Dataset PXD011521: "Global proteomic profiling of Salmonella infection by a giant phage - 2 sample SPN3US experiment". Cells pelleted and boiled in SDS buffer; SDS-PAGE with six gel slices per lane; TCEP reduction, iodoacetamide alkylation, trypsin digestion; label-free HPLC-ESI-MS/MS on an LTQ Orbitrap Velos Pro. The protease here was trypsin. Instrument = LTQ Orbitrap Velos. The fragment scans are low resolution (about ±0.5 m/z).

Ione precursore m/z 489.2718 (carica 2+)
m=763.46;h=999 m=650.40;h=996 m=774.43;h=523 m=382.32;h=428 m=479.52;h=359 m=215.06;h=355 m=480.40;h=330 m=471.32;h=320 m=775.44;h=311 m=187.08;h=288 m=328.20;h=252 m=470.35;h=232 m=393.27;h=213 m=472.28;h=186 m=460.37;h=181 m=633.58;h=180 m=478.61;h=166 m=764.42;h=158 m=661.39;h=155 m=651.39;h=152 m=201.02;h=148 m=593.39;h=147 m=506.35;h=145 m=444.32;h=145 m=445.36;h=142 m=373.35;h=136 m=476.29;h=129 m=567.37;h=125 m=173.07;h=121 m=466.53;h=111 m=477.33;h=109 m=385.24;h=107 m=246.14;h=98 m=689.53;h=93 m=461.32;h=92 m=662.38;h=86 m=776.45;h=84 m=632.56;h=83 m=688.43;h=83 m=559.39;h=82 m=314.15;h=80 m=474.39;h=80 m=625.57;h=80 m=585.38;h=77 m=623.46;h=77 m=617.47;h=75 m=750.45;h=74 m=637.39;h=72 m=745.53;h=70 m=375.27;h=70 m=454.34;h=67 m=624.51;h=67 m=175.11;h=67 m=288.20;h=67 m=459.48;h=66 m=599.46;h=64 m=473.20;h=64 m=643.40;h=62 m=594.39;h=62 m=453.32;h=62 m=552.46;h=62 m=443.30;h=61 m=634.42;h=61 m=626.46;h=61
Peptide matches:
1. N(deam)VIGSIFAR, secure, 99%
Modifications: deamidation on N1 | Calculated monoisotopic mass: 976.5342 Da | Precursor error: -5.2 ppm | Cleavages seen: 7 of 8 | Residues whose order the peaks leave open: N1-V2
Ions assigned: y(1) = 175.11 | a(2) = 187.08 | b(2) = 215.06 | y(2) = 246.14 | b(3) = 328.20 | y(3)-H2O = 375.27 | y(7)²⁺ = 382.32 | b(4) = 385.24 | y(3) = 393.27 | a(5) = 444.32 | b(5)-H2O = 454.34 | y(4) = 506.35 | b(6)-H2O = 567.37 | b(6) = 585.38 | y(5) = 593.39 | y(5) 13C = 594.39 | y(6) = 650.40 | y(6) 13C = 651.39 | y(7)-H2O = 745.53 | y(7) = 763.46 | y(7) 13C = 764.42